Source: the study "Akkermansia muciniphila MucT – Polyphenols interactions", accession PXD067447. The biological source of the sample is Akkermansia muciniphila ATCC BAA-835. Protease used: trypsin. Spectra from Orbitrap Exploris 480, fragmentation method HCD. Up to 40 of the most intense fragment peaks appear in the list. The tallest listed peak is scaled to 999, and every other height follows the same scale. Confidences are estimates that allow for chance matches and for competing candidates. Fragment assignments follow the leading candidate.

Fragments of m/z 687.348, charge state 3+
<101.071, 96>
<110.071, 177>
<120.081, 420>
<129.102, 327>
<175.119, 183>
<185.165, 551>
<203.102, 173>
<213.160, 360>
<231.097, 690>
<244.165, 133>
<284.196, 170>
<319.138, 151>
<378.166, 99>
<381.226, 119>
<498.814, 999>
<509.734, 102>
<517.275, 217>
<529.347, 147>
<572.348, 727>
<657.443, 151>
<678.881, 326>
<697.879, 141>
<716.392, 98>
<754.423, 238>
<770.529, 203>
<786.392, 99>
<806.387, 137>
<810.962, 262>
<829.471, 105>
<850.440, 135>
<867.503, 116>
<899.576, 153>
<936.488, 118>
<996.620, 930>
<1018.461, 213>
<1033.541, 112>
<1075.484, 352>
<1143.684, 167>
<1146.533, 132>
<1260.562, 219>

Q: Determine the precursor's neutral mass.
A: 2059.022 Da, found by subtracting 1.00728 from the m/z and multiplying the difference by 3.

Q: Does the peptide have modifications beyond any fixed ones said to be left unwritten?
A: None to report.

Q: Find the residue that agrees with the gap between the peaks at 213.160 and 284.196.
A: The separation is 71.036, consistent with alanine (A) at residue mass 71.037.

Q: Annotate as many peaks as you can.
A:
  110.071 imm H
  120.081 imm F
  129.102 y(1)-H2O
  185.165 a(2)
  213.160 b(2)
  244.165 y(2)
  284.196 b(3)
  319.138 int NGF
  381.226 y(3)
  509.734 y(8)²⁺
  806.387 y(6)
  1018.461 y(8)
  1075.484 y(9)
  1260.562 y(11)

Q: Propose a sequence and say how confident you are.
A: IVAVNGFVNAGPDFYDHPK
Estimated probability: 0.99
Probable second peptide in the scan: TEFPELKIQLR (2+), giving y(1) 175.119, b(2) 231.097, b(3) 378.166, y(4) 529.347, y(5) 657.443, y(6) 770.529, y(8) 996.620, y(9) 1143.684